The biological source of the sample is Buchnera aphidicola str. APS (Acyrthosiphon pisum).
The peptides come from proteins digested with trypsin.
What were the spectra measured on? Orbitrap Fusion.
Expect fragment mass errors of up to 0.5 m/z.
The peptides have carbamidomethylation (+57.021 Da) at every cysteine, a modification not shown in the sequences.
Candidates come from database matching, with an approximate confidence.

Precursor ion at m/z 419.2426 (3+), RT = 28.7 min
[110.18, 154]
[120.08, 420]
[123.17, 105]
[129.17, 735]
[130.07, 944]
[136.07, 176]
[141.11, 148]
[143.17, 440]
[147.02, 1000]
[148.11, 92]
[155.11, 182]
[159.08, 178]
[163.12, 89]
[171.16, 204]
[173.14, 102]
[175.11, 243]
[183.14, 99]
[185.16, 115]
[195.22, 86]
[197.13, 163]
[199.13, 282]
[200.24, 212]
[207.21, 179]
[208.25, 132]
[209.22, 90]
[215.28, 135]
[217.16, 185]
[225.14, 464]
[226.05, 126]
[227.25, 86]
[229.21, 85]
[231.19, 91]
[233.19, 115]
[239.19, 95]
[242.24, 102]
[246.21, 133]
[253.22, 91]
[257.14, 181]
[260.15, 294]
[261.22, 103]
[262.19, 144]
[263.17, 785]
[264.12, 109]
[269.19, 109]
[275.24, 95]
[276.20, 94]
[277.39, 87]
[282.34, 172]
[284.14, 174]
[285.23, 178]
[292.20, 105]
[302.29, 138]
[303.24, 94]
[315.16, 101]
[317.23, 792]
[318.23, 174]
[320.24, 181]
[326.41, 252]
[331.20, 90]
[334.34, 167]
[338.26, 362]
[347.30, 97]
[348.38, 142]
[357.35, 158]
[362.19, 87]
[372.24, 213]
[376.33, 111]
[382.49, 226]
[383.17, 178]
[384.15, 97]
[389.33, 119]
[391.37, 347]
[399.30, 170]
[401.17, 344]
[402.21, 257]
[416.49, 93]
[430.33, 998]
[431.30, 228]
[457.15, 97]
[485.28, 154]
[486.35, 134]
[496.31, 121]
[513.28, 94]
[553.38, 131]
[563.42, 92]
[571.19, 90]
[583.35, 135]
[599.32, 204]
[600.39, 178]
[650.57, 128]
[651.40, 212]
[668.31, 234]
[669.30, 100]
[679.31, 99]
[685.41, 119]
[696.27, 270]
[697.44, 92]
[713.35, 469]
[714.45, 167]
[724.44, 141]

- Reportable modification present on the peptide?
  No, nothing to report.

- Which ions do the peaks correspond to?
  {"y1": 147.02, "y2": 260.15, "y3": 317.23, "y4": 430.33, "b3": 338.26, "b4": 485.28, "b5": 599.32, "b6": 713.35, "b6^2": 357.35, "y1-18": 129.17, "y2-18": 242.24, "b2-18": 183.14, "a2": 173.14, "imm. H": 110.18, "imm. F": 120.08, "y4 iso1": 431.30, "b6 iso1": 714.45}

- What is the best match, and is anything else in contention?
  * LSHFNNIIGIK	0.99

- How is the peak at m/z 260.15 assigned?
  Peak m/z 260.15 -> y2: the last 2 residues (IK), charge 1+.

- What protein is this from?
  4-hydroxy-tetrahydrodipicolinate synthase (dapA, P57197), residues 151 to 161.

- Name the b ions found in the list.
  b3, b4, b5 and b6.

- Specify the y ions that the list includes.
  y1, y2, y3 and y4.